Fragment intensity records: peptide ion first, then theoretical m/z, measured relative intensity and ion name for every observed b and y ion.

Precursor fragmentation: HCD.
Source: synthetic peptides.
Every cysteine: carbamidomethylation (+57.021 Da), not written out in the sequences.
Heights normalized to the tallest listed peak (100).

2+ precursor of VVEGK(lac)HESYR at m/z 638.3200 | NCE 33
175.119  16 "y1"
199.144  25 "b2"
425.214  19 "y3"
474.730  17 "y7 2+"
539.252  29 "y8 2+"
554.257  17 "y4"
588.786  14 "y9 2+"
691.316  52 "y5"
948.453  38 "y7"
1077.496  100 "y8"

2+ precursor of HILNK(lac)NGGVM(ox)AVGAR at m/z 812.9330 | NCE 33
175.119  16 "y1"
246.156  4 "y2"
251.150  100 "b2"
303.178  19 "y3"
364.234  15 "b3"
402.246  8 "y4"
473.283  6 "y5"
478.277  15 "b4"
678.393  20 "b5"
792.436  6 "b6"
833.430  9 "y9"
906.479  4 "b8"
947.473  24 "y10"
1147.589  12 "y11"
1261.632  27 "y12"
1322.688  7 "b12"
1374.716  67 "y13"
1487.800  8 "y14"

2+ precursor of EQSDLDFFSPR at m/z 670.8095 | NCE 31
175.119  35 "y1"
272.172  46 "y2"
345.140  4 "b3"
359.204  64 "y3"
384.687  1 "y6 2+"
460.167  6 "b4"
506.272  46 "y4"
542.259  1 "y9 2+"
653.341  82 "y5"
768.367  100 "y6"
835.347  1 "b7"
881.452  45 "y7"
982.415  1 "b8"
996.479  32 "y8"
1083.510  89 "y9"
1211.569  2 "y10"

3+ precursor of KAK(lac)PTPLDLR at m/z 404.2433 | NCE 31
175.119  60 "y1"
200.139  15 "b2"
249.158  1 "b4 2+"
288.203  100 "y2"
299.682  4 "b5 2+"
307.187  39 "y5 2+"
348.208  10 "b6 2+"
400.255  9 "b3"
403.230  52 "y3"
404.750  7 "b7 2+"
406.237  1 "y7 2+"
497.308  7 "b4"
516.314  28 "y4"
598.356  16 "b5"
613.367  48 "y5"
695.409  3 "b6"
714.414  2 "y6"

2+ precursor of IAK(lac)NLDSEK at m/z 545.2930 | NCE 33
147.113  43 "y1"
185.128  32 "b2"
276.155  7 "y2"
363.187  23 "y3"
385.245  19 "b3"
453.232  30 "y7 2+"
478.214  22 "y4"
488.751  11 "y8 2+"
499.287  7 "b4"
591.298  23 "y5"
705.341  65 "y6"
814.430  4 "b7"
905.457  93 "y7"
976.495  100 "y8"

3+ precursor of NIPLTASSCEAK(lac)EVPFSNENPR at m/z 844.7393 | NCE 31
175.119  4 "y1"
228.134  9 "b2"
272.172  12 "y2"
325.187  3 "b3"
386.215  4 "y3"
432.204  1 "y7 2+"
438.271  1 "b4"
480.730  20 "y8 2+"
515.257  3 "y4"
530.265  5 "y9 2+"
539.319  1 "b5"
610.356  2 "b6"
629.300  4 "y5"
697.388  1 "b7"
716.332  9 "y6"
794.884  1 "y13 2+"
863.401  7 "y7"
908.943  1 "b16 2+"
944.451  1 "b9"
960.453  100 "y8"
997.450  1 "y17 2+"
1047.974  1 "y18 2+"
1059.522  8 "y9"
1073.493  1 "b10"
1074.002  1 "b19 2+"
1104.516  1 "y19 2+"
1131.023  1 "b20 2+"
1144.530  1 "b11"
1188.564  6 "y10"
1344.646  1 "b12"
1388.680  14 "y11"
1588.760  1 "y13"